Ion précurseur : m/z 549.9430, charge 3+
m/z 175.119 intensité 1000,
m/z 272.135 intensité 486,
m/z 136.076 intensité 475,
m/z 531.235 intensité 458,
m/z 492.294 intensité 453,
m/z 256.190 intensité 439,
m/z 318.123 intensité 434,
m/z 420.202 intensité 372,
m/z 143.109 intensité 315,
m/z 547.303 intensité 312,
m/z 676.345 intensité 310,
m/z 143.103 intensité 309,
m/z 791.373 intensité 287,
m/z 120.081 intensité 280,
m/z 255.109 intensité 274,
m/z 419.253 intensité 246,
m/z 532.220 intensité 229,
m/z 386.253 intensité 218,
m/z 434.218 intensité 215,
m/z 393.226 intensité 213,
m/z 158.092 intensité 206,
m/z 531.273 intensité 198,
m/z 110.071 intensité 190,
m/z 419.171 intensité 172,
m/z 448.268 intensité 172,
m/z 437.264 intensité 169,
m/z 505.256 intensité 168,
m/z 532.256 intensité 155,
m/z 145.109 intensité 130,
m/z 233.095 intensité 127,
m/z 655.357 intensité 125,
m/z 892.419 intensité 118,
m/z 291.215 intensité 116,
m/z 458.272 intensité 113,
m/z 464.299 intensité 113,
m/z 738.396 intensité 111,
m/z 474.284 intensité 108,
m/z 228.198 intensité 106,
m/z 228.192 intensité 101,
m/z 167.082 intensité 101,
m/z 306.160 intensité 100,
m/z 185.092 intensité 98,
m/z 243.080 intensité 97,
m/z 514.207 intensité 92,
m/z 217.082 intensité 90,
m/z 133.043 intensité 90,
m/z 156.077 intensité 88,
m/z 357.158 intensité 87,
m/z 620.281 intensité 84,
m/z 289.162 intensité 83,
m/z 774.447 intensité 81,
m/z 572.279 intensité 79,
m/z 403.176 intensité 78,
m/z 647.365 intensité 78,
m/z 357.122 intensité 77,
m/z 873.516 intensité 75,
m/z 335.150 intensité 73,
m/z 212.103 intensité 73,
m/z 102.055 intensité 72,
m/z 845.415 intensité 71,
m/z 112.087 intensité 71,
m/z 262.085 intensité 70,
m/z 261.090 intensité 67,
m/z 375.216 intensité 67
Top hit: [+144.1021]-FTVYTTN[+0.9840]ELQMR
Conf.: very high
Formula: C70[13C]3H114N17[15N]O23S
Calculated monoisotopic mass: 1646.8096 Da
Mass error: -1.5 ppm
Intensity explained: 40%
Cleavages seen: 10 of 11
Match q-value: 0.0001
Measured neutral mass: 1646.807 Da
Fragment annotation: y1 = 175.119, y2 = 306.160, y3 = 434.218, y4 = 547.303, y5 = 676.345, y6 = 791.373, y7 = 892.419, b2 = 393.226, b3 = 492.294, b4 = 655.357, y1-17 = 158.092, b2-18 = 375.216, b3-18 = 474.284, b5-18 = 738.396, a3 = 464.299, imm. E = 102.055, imm. R-17 = 112.087, imm. F = 120.081, imm. Y = 136.076, cleaved tag = 145.109

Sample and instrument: Sample organism: Mus musculus. The digest was prepared with trypsin. Instrument | Q Exactive.